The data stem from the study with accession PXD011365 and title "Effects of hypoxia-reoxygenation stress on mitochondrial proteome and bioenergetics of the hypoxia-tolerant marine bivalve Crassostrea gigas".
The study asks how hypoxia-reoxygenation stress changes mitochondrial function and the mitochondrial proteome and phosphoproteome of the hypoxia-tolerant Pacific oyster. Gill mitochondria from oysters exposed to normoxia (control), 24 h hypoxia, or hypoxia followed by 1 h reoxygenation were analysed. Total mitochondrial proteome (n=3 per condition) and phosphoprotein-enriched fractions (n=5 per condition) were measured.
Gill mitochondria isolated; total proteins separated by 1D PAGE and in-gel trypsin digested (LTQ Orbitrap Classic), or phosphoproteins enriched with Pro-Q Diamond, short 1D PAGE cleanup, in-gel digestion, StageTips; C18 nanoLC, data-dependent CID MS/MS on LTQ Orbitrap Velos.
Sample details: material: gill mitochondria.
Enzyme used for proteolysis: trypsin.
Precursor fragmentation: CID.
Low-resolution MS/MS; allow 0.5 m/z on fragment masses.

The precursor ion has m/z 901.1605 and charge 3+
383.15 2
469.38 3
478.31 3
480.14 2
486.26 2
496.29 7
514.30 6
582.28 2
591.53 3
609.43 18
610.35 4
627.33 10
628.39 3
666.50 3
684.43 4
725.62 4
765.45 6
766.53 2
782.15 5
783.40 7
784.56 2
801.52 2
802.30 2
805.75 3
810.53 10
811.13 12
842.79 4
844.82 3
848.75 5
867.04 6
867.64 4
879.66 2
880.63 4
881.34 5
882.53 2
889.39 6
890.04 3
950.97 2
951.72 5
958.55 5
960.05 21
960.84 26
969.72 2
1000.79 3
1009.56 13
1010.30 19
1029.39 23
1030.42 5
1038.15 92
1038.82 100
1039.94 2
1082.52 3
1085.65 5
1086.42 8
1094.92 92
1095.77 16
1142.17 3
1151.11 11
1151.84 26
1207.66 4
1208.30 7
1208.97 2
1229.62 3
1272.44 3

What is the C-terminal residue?
Lysine [K].

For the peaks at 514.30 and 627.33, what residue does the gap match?
The difference is 113.03, which corresponds to leucine or isoleucine (L/I), residue mass 113.08.

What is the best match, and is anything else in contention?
{"GTELLLGVDALGLNVYDKEDKLTPK": "99%"}

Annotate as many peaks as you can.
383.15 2 b4-H2O
469.38 3 ?
478.31 3 ?
480.14 2 ?
486.26 2 ?
496.29 7 b5-H2O
514.30 6 b5
582.28 2 ?
591.53 3 ?
609.43 18 b6-H2O
610.35 4 b6-H2O 13C
627.33 10 b6
628.39 3 b6 13C
666.50 3 ?
684.43 4 ?
725.62 4 ?
765.45 6 b8-H2O
766.53 2 b8-H2O 13C
782.15 5 y13++
783.40 7 b8
784.56 2 b8 13C
801.52 2 ?
802.30 2 ?
805.75 3 ?
810.53 10 y14++
811.13 12 ?
842.79 4 ?
844.82 3 ?
848.75 5 ?
867.04 6 y15++
867.64 4 ?
879.66 2 ?
880.63 4 ?
881.34 5 ?
882.53 2 ?
889.39 6 ?
890.04 3 ?
950.97 2 ?
951.72 5 ?
958.55 5 y8
960.05 21 y17++
960.84 26 ?
969.72 2 ?
1000.79 3 ?
1009.56 13 y18++
1010.30 19 ?
1029.39 23 y19-H2O++ or y19-NH3++
1030.42 5 ?
1038.15 92 y19++
1038.82 100 ?
1039.94 2 ?
1082.52 3 b11
1085.65 5 ?
1086.42 8 ?
1094.92 92 y20++
1095.77 16 ?
1142.17 3 ?
1151.11 11 y21++
1151.84 26 ?
1207.66 4 y22++
1208.30 7 ?
1208.97 2 ?
1229.62 3 b23++
1272.44 3 ?

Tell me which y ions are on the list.
y8, y13, y14, y15, y17, y18, y19, y20, y21 and y22.

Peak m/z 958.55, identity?
m/z 958.55: y8, the last 8 residues (KEDKLTPK), charge 1+.

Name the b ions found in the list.
b5, b6, b8, b11 and b23.